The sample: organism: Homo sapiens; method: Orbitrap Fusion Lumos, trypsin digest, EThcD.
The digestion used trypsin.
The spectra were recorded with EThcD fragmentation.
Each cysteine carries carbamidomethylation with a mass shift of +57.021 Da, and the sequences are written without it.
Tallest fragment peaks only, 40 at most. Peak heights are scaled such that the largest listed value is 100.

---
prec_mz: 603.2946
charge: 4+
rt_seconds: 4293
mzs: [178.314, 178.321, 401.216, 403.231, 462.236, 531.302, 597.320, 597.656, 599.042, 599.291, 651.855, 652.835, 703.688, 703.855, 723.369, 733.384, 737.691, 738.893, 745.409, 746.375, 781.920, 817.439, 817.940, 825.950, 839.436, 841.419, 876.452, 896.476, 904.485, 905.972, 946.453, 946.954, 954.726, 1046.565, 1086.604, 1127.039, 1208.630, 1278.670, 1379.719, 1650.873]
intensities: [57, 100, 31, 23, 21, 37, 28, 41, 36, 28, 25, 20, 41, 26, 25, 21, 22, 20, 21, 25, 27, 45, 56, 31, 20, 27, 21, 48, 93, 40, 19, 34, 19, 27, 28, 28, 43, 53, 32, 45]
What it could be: none found
Observed mass: 2409.149 Da